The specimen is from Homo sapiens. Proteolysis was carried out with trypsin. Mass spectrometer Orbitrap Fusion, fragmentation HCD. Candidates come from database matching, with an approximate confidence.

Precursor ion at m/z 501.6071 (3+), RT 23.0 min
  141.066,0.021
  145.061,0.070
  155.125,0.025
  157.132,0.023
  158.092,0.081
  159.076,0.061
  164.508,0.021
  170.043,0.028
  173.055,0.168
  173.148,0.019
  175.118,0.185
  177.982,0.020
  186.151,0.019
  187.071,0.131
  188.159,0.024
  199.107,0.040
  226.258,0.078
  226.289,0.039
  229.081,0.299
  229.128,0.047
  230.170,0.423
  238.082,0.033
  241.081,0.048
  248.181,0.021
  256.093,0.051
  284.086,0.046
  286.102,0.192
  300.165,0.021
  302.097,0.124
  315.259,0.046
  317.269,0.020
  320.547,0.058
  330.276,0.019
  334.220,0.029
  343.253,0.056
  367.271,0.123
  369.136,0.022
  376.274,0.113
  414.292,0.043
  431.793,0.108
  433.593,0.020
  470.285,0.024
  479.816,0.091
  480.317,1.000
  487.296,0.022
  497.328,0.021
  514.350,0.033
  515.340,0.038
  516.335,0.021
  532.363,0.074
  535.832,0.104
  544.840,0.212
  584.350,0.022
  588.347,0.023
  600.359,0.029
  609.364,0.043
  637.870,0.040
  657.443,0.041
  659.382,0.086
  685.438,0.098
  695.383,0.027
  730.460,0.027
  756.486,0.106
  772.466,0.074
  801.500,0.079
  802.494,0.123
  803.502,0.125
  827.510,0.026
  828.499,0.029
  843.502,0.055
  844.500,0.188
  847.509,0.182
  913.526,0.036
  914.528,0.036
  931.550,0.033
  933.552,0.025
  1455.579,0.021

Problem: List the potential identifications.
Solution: {"[Acetyl]-ADGEEPEK[TMT6plex]K[TMT6plex]": "99%"}

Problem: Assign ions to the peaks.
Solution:
480.317	y4(2+)
230.170	whole tag
229.081	b2
544.840	y5(2+)
286.102	b3
302.097	internal DGE
367.271	y2(2+)
376.274	y1
431.793	y3(2+)
535.832	y5-18(2+)
284.086	internal DGE-18
609.364	y6(2+)
637.870	y7(2+)
600.359	y6-18(2+)
695.383	y8(2+)